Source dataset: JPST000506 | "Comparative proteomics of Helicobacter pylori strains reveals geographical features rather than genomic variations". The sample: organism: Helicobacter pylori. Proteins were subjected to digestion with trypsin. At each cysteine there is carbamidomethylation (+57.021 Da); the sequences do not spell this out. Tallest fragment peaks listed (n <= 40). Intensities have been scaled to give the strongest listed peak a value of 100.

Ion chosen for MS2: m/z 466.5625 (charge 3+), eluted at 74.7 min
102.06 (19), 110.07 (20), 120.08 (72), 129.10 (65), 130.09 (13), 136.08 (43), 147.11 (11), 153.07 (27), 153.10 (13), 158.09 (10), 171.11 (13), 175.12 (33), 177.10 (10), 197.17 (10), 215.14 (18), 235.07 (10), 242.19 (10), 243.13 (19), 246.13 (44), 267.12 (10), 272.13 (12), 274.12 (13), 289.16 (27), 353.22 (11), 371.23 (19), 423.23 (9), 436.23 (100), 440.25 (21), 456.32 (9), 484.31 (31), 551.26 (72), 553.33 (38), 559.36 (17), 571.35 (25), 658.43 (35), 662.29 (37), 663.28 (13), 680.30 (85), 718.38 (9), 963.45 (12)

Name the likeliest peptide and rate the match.
1. KLELSM[+15.9949]EDFNR (confidence 99%)

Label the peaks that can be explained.
y3	436.23
y5	680.30
Imm-F	120.08
y4	551.26
b5-H2O	553.33
y5-H2O	662.29
y1	175.12
b4	484.31
y2	289.16
b5	571.35
Imm-E	102.06
internal-LE	243.13
b3	371.23
internal-LE-CO	215.14
y2-NH3	272.13
y8-CH4SO	963.45
b3-H2O	353.22
b2	242.19
internal-SM[+15.9949]	235.07
y1-NH3	158.09
a4	456.32
b6	718.38